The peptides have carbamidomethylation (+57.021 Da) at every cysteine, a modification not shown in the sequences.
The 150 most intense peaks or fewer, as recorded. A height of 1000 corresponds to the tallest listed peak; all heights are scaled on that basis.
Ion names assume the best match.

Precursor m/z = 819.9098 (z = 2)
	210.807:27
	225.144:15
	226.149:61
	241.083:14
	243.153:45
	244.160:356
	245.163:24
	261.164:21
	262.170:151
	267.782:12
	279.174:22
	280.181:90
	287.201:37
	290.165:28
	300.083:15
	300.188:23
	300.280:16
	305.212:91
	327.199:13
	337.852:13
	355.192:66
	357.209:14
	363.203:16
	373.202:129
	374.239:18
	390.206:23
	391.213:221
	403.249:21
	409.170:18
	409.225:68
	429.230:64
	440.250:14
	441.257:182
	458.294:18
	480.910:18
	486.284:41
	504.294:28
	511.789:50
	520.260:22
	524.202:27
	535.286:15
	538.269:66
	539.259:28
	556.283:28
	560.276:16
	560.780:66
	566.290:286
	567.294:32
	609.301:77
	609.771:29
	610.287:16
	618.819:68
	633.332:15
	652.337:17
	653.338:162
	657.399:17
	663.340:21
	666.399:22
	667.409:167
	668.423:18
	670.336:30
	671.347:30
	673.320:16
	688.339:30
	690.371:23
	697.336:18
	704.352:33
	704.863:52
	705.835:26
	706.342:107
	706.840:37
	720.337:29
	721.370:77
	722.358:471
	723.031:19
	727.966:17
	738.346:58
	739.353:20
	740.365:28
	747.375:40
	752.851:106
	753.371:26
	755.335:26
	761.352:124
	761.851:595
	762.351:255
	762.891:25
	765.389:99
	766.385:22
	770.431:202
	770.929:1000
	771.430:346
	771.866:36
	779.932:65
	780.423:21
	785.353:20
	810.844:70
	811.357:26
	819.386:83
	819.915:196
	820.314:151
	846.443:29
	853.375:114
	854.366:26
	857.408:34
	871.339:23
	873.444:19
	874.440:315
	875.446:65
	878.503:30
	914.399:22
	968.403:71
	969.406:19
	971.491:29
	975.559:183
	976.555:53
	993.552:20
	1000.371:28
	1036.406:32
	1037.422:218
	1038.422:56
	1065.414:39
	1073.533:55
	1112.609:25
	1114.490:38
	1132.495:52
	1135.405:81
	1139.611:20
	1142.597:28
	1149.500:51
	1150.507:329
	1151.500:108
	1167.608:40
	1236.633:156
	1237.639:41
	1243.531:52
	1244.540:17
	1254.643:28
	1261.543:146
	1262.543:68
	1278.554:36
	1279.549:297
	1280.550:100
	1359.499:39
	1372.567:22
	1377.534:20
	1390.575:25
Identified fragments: 305.21 (y3 +PGK[Label:2H(4)]), 765.39 (y7), 1073.53 (y10 +PPN), 300.19 (b2 +R[Label:13C(6)]H), 429.23 (b3 +E), 566.29 (b4 +H), 663.34 (b5 +P), 874.44 (b7 +PN), 971.49 (b8 +P), 1167.61 (b10 +PV), 287.20 (y3-H2O), 667.41 (y7-H3PO4), 747.38 (y7-H2O), 878.50 (y9-H3PO4), 975.56 (y10-H3PO4), 1112.61 (y11-H3PO4), 857.41 (b7-NH3), 1236.63 (b11-H3PO4), 618.82 (b11-H3PO4++), 846.44 (a7), 1139.61 (a10), 770.93 (p-H3PO4++), 819.92 (p++), 567.29 (b4 13C), 771.43 (p-H3PO4++ 13C), 875.45 (b7 13C), 976.56 (y10-H3PO4 13C), 1237.64 (b11-H3PO4 13C)
Best candidate: R[Label:13C(6)]HEHPPNPPVS[Phospho]PGK[Label:2H(4)] [near certain]
Theoretical neutral mass: 1637.8073 Da
Precursor error: -1.4 ppm
Share of listed intensity explained: 32%
Measured neutral mass: 1637.805 Da

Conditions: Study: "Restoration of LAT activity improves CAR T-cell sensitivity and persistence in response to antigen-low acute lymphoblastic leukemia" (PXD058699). The biological source of the sample is Homo sapiens. Experimental condition: strain: Jurkat (CD22BBz CAR clone) co-incubated with NALM6; material: cells; time: 15 min co-incubation; extract: phosphopeptides (TiO2 and Fe-NTA enrichment); fraction: high pH fraction 5. Digested with trypsin. Data were collected with HCD fragmentation on Q Exactive HF-X.